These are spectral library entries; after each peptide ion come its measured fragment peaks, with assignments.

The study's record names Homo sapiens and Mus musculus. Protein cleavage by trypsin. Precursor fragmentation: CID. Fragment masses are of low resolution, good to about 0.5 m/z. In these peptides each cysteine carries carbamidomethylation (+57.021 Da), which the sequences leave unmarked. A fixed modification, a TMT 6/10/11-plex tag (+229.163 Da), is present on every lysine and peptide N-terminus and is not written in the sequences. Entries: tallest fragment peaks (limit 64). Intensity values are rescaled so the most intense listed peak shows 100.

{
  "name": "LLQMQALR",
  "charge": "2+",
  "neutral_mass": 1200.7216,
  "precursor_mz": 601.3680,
  "peak_list": {"175.1": [19, "y(1)"], "188.3": 6, "230.2": 59, "248.3": 6, "259.9": 7, "271.2": [12, "y(2)-17"], "288.3": [6, "y(2)"], "296.1": 6, "315.2": [23, "a(1)"], "342.2": [19, "y(3)-17"], "343.2": [56, "b(1)"], "359.1": [7, "y(3)"], "376.1": 6, "422.3": 10, "428.2": [10, "a(2)"], "456.4": [44, "b(2)"], "457.8": 30, "464.3": 9, "470.3": [6, "y(4)-17"], "487.2": [11, "y(4)"], "488.3": 13, "532.7": 60, "542.2": 7, "548.7": 15, "551.9": 10, "565.9": 6, "579.9": 31, "581.5": 17, "583.4": 14, "584.4": [80, "b(3)"], "585.7": 8, "586.7": 9, "589.9": 16, "592.5": [73, "precursor-18^2+"], "595.2": 11, "618.3": [26, "y(5)"], "623.8": 6, "625.9": 6, "681.9": 10, "687.0": 11, "699.1": 6, "712.1": 6, "715.5": [25, "b(4)"], "728.4": [6, "y(6)-18"], "732.6": 6, "746.3": [52, "y(6)"], "748.7": 8, "749.7": 7, "822.3": 9, "823.1": 24, "824.1": 8, "843.5": [50, "b(5)"], "859.5": [100, "y(7)"], "860.3": [15, "y(7) 13C"], "914.5": [82, "b(6)"], "972.6": 32, "999.6": [8, "a(7)"], "1027.6": [48, "b(7)"], "1028.6": [7, "b(7) 13C"], "1043.6": 62, "1044.5": 51, "1045.5": 35, "1046.5": 35, "1047.5": 45}
}
P(correct): 99%

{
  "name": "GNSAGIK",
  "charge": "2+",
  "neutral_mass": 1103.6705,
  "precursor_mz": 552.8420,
  "peak_list": {"186.0": 2, "188.2": 3, "230.3": 26, "287.2": [11, "b(1)"], "304.2": 4, "315.2": 2, "358.3": [3, "y(1)-18"], "373.0": 3, "376.2": [60, "y(1)"], "401.2": [28, "b(2)"], "419.2": 2, "444.6": 2, "445.7": 6, "456.9": 3, "458.1": 2, "460.3": [9, "a(3)"], "470.4": 2, "474.2": 9, "475.3": 3, "488.2": [32, "b(3)"], "489.3": 5, "493.4": 5, "495.4": 3, "500.1": 2, "520.7": 3, "522.4": 6, "526.2": 3, "528.7": 2, "529.6": 7, "531.1": 7, "532.6": 7, "535.0": 9, "536.3": 2, "537.8": 8, "543.5": 14, "544.2": [100, "precursor-18^2+"], "546.5": [26, "y(3)"], "559.2": [4, "b(4)"], "590.5": 2, "616.2": [13, "b(5)"], "617.3": [31, "y(4)"], "653.4": 2, "701.2": 12, "704.3": [9, "y(5)"], "705.4": [4, "y(5) 13C"], "729.4": [30, "b(6)"], "747.2": 10, "748.0": 3, "790.1": 2, "801.9": 5, "818.5": [15, "y(6)"], "875.5": 26, "876.4": 4, "913.3": 3, "929.4": 6, "930.4": 7, "932.2": 5, "933.5": 2, "946.5": 63, "947.5": 56, "948.5": 23, "949.5": 68, "950.6": 44, "977.4": 2}
}
P(correct): 99%

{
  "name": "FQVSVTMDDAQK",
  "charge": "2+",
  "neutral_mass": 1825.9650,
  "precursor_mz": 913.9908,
  "peak_list": {"375.4": 11, "376.4": 2, "377.1": [3, "b(1)"], "378.3": 3, "484.3": 3, "487.3": 2, "504.3": [2, "y(2)"], "505.3": [10, "b(2)"], "506.4": [3, "b(2) 13C"], "575.4": [15, "y(3)"], "576.3": 6, "598.8": 2, "604.3": [5, "b(3)"], "641.2": 2, "658.3": 3, "691.0": 15, "692.3": 2, "722.3": 5, "728.3": 2, "740.3": 3, "769.3": 2, "790.5": [2, "b(5)"], "791.4": 6, "805.3": 2, "836.4": 5, "856.7": 2, "878.3": 3, "879.3": 2, "880.3": 3, "881.4": 2, "889.8": 2, "891.7": 2, "892.5": 4, "896.4": 39, "897.4": 100, "899.1": 4, "905.4": 3, "928.7": 2, "936.2": 2, "1037.6": [7, "y(7)"], "1038.4": [3, "y(7) 13C"], "1099.2": 3, "1136.7": [2, "y(8)"], "1137.4": [4, "b(8)"], "1138.2": 12, "1139.0": 3, "1179.3": 2, "1223.7": [2, "y(9)"], "1224.5": [9, "a(9)"], "1252.5": [2, "b(9)"], "1253.5": 11, "1254.2": 5, "1323.7": [3, "b(10)"], "1324.4": 2, "1451.0": 2, "1451.8": [4, "b(11)"], "1452.8": [4, "b(11) 13C"], "1599.0": 2, "1669.1": 3, "1670.0": 3, "1671.0": 5, "1672.0": 3, "1672.8": 4, "1673.9": 2}
}
P(correct): 99%

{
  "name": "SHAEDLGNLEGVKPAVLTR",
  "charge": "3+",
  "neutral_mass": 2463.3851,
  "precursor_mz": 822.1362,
  "peak_list": {"317.5": [6, "b(1)"], "376.3": 22, "385.3": 10, "389.3": [6, "y(3)"], "454.4": [13, "b(2)"], "477.3": 30, "507.4": [8, "b(3)-18 or y(7)^2+"], "525.3": [6, "b(3)"], "527.2": 12, "527.8": 12, "578.5": 21, "583.9": [6, "b(9)^2+"], "585.5": [81, "y(9)^2+"], "639.8": 10, "648.3": [7, "b(10)^2+"], "650.1": [14, "y(10)^2+"], "654.5": [14, "b(4)"], "656.4": [44, "y(6)"], "657.4": [14, "y(6) 13C"], "668.3": 7, "675.4": 29, "715.0": 17, "760.3": 11, "764.1": 8, "769.4": [72, "b(5)"], "770.5": [19, "b(5) 13C"], "771.2": 8, "778.4": 14, "792.1": [15, "y(13)^2+"], "804.5": 31, "807.7": 16, "810.6": 9, "848.5": [70, "y(14)^2+"], "849.2": 37, "882.4": [7, "b(6)"], "897.7": 8, "905.1": [63, "b(13)^2+"], "906.2": 29, "939.3": [7, "b(7)"], "961.9": 9, "970.7": [18, "y(16)^2+"], "989.5": [8, "b(15)^2+"], "997.2": [7, "y(17)-18^2+"], "1006.4": [13, "y(17)^2+"], "1013.7": [14, "y(7)"], "1014.7": [8, "y(7) 13C"], "1015.7": 6, "1039.1": [22, "b(16)^2+"], "1053.4": [8, "b(8)"], "1074.5": [14, "y(18)^2+"], "1075.3": 22, "1095.6": 7, "1109.4": 8, "1118.3": 19, "1136.9": [16, "b(18)-18^2+"], "1145.8": [13, "b(18)^2+"], "1146.7": 8, "1154.1": 100, "1155.0": 25, "1155.8": 51, "1169.8": [18, "y(9)"], "1170.8": [13, "y(9) 13C"], "1295.8": [23, "b(10)"], "1296.8": [8, "b(10) 13C"]}
}
P(correct): 99%

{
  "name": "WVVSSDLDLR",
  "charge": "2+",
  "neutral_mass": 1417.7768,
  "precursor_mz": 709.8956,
  "peak_list": {"230.2": 4, "253.3": 2, "271.2": [5, "y(2)-17"], "288.3": [66, "y(2)"], "289.0": 2, "388.4": 2, "416.3": [11, "b(1)"], "442.4": 2, "481.3": 2, "515.3": [9, "b(2)"], "516.4": [23, "y(4)"], "585.5": 2, "586.3": 2, "587.5": 8, "599.4": 2, "614.3": [9, "b(3)"], "616.4": 3, "622.3": 4, "631.2": [15, "y(5)"], "656.6": 14, "662.2": 2, "665.2": 3, "665.9": 7, "668.2": 5, "676.8": 2, "679.2": 4, "680.5": 3, "688.7": 3, "689.5": 4, "691.5": 2, "692.4": 9, "697.4": 5, "698.3": 2, "699.3": 2, "701.0": [27, "precursor-18^2+"], "702.3": 2, "703.4": 3, "746.4": 2, "747.3": 2, "761.6": 3, "796.3": 3, "805.4": [8, "y(7)"], "808.1": 2, "824.6": 2, "864.4": 3, "869.1": 3, "874.8": 2, "903.4": [25, "b(6)"], "904.4": [15, "y(8)"], "905.3": [3, "y(8) 13C"], "986.6": 2, "1003.5": [16, "y(9)"], "1004.7": [3, "y(9) 13C"], "1016.5": [6, "b(7)"], "1034.5": 2, "1060.9": 2, "1061.8": 2, "1092.1": 3, "1131.6": [100, "b(8)"], "1132.7": [5, "b(8) 13C"], "1174.6": 2, "1260.5": 3, "1262.6": 3, "1263.6": 2}
}
P(correct): 99%

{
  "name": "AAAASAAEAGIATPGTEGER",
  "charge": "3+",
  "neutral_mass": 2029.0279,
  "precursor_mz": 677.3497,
  "peak_list": {"292.2": 3, "327.6": 2, "361.3": [3, "y(3)"], "372.3": [7, "b(2)"], "427.6": 2, "436.7": [11, "b(8)^2+"], "437.5": 2, "450.3": 10, "471.3": 2, "472.3": [23, "b(9)^2+ or y(4)-18"], "487.0": 4, "500.9": [69, "b(10)^2+"], "507.0": [10, "y(10)-18^2+"], "514.4": [2, "b(4)"], "535.3": 6, "543.3": 4, "544.2": 2, "548.5": 3, "557.3": [76, "b(11)^2+"], "558.0": 10, "570.6": 4, "583.7": 3, "592.9": [100, "b(12)^2+"], "601.4": [3, "b(5)"], "602.1": 2, "620.5": 2, "621.4": 3, "628.9": 2, "629.7": 3, "634.9": 2, "635.7": 2, "643.3": [92, "b(13)^2+"], "644.0": 17, "645.4": 11, "647.6": 3, "648.4": [4, "y(6)"], "650.9": 3, "656.3": 2, "665.5": 19, "668.5": 2, "682.9": 6, "743.5": [4, "b(7)"], "745.4": [67, "y(7)"], "746.5": [9, "y(7) 13C"], "817.3": 4, "826.6": 5, "846.4": [55, "y(8)"], "847.2": [14, "y(8) 13C"], "872.4": [2, "b(8)"], "873.4": 2, "899.5": [26, "y(9)-18"], "900.5": 3, "917.5": [29, "y(9)"], "918.6": [5, "y(9) 13C"], "943.4": [5, "b(9)"], "944.2": 2, "1000.5": [17, "b(10)"], "1001.5": [4, "b(10) 13C"], "1012.6": 3, "1030.4": [2, "y(10)"], "1069.4": 7, "1088.4": 2, "1113.6": [3, "b(11)"], "1114.5": [2, "b(11) 13C"]}
}
P(correct): 99%